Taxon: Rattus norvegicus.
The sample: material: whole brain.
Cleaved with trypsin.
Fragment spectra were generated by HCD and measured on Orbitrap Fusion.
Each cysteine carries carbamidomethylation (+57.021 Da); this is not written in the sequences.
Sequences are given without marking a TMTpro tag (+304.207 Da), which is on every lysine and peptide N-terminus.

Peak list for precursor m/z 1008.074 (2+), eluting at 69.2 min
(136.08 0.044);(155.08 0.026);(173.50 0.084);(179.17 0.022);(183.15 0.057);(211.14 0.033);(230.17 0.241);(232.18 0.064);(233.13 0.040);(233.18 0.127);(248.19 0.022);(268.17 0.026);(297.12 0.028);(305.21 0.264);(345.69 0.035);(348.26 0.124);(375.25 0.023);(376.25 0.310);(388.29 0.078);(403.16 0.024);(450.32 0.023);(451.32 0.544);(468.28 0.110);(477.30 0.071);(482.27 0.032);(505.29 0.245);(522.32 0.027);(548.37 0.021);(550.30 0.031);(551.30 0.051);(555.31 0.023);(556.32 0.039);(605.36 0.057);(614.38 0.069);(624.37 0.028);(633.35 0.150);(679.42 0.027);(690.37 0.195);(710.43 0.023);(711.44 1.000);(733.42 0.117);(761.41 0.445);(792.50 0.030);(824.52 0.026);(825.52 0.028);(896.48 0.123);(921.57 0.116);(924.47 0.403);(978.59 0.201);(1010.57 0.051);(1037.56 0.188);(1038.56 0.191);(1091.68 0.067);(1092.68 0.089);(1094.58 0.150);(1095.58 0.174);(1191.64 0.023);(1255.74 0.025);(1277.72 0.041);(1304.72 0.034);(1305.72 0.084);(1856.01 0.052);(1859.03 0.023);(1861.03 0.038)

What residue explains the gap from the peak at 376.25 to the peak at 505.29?
The gap equals 129.04 and corresponds to glutamate (E), which has a residue mass of 129.04.

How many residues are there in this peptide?
Length: 13 residues.

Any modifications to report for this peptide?
No reportable modification.

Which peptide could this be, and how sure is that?
AEQGAYLGPLPYK
Probability correct: 0.99

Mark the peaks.
y1 at 451.32, y2 at 614.38, y3 at 711.44, y4 at 824.52, y5 at 921.57, y6 at 978.59, y7 at 1091.68, b1 at 376.25, b2 at 505.29, b3 at 633.35, b4 at 690.37, b5 at 761.41, b6 at 924.47, b7 at 1037.56, b8 at 1094.58, b9 at 1191.64, b10 at 1304.72, a1 at 348.26, a2 at 477.30, a3 at 605.36, a5 at 733.42, a6 at 896.48, internal GP at 155.08, internal PL-CO at 183.15, internal PL at 211.14, internal LGP at 268.17, immonium Y at 136.08, cleaved tag at 305.21, b7 isotope at 1038.56, y7 isotope at 1092.68, b8 isotope at 1095.58

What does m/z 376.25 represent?
m/z: 376.25 | Ion: b1 | Description: the first residue (A), charge 1+

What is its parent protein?
Alpha-1-macroglobulin (A1m, Q63041), residues 625 to 637; the same sequence is also encoded elsewhere (other genes: 1).

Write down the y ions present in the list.
y1, y2, y3, y4, y5, y6 and y7.